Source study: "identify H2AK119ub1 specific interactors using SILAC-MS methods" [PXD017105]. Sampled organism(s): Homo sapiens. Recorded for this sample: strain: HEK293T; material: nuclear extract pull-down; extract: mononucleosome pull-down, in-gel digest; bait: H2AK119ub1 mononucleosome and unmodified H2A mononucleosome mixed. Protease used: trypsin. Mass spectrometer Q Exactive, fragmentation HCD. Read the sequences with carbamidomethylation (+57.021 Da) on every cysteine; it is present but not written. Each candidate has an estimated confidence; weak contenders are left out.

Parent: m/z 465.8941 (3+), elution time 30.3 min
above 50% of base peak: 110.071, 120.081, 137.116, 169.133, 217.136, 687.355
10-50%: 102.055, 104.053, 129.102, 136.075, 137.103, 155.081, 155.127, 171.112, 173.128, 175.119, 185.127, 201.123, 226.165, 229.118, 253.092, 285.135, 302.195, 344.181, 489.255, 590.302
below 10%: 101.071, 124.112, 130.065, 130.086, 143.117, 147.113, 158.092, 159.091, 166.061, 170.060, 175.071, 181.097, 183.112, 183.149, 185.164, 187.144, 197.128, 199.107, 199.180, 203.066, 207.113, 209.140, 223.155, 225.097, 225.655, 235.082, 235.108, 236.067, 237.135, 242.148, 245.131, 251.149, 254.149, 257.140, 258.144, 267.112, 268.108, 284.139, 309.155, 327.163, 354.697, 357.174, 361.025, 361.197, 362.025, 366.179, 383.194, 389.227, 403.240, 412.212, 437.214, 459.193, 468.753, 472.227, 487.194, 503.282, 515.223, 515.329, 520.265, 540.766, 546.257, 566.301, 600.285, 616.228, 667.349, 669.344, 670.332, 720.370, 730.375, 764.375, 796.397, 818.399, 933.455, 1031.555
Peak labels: y1 +K(+8) at 155.127 | y2 +F at 302.195 | y3 +T at 403.240 | y4 +Y at 566.301 | y5 +T at 667.349 | y6 +E at 796.397 | y7 +H at 933.455 | y8++ +F at 540.766 | b2 +IS at 201.123 | b5 +DFH at 600.285 | y1-H2O at 137.116 | b2-H2O at 183.112 | a2 at 173.128 | SDFH internal at 487.194 | FHET internal at 515.223 | imm E at 102.055 | imm H at 110.071 | imm F at 120.081 | imm Y at 136.075
Putative peptide: ISDFHETYTFK(+8) [98%]
Modifications: a heavy SILAC label on K11
Molecular formula: C59[13C]6H90N12[15N]2O20
Bond coverage: 9 of 10
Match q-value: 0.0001
Measured neutral mass: 1394.660 Da
Order not fixed by the main ion series: I1-S2